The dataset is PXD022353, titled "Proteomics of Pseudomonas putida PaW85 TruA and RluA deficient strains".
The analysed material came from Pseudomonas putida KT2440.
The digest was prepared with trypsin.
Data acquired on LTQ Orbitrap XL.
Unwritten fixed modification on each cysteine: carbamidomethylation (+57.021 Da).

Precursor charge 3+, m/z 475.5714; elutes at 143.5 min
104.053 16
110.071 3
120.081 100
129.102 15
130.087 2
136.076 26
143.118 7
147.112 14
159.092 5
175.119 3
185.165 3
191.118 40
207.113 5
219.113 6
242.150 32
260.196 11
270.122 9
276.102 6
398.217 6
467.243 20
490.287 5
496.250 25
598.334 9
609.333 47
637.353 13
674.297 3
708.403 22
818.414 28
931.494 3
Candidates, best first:
#1 AFSGMLGYSLGGHK (highly likely, 90%)
Mods: none | Error: +0.4 ppm | Cleavages seen: 6 of 13 | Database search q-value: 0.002 | Observed mass: 1423.692 Da | Residues whose order the peaks leave open: A1-F2, S3-M5, G7-Y8, S9-L10, G11-H13
Explained peaks: 104.053 Imm-M, 110.071 Imm-H, 120.081 Imm-F, 129.102 y1-18, 130.087 y1-17, 136.076 Imm-Y, 147.112 y1, 191.118 a2, 219.113 b2, 276.102 int. SGM, 398.217 y4, 598.334 y6, 818.414 y8, 931.494 y9
Likely also present: GALVLFSSR [z=2] - 175.119 y1, 242.150 b3, 496.250 y4, 609.333 y5, 708.403 y6